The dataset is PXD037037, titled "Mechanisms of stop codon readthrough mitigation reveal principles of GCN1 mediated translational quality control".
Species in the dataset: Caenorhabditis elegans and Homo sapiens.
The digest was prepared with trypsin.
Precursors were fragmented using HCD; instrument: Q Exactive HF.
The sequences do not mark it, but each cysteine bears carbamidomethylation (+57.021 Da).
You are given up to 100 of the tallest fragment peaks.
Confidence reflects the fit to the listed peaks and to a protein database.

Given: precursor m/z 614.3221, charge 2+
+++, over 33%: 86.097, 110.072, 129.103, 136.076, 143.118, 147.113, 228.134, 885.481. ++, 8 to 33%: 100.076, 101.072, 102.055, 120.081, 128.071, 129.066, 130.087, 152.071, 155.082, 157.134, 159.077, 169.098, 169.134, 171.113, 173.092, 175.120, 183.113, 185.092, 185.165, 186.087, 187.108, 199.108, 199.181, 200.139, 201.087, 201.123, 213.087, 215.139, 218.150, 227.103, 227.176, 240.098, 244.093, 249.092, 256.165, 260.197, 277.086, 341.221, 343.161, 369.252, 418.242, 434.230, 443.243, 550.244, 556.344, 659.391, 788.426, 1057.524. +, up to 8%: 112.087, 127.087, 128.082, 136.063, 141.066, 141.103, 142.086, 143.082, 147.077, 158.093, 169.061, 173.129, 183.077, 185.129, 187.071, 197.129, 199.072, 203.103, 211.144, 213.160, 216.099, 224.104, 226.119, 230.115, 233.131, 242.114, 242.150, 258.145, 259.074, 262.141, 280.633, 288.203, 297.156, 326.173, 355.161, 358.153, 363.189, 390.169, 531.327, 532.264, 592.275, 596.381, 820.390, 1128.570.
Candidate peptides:
  VAGDPEQLATAR, 0.99
Explained intensity: 35%
Backbone bonds with an ion: 9 of 11
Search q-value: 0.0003
Order not shown by the fragments: A9-A11
Annotated peaks: y1 175.120, y4 418.242, y5 531.327, y6 659.391, y7 788.426, y8 885.481, y8^2 443.243, y10 1057.524, y11 1128.570, b2 171.113, b3 228.134, b4 343.161, y1-NH3 158.093, a2 143.118, a3 200.139, internal AGD 244.093, internal PEQ 355.161, imm L/I 86.097, imm Q 101.072, imm E 102.055, imm R-NH3 112.087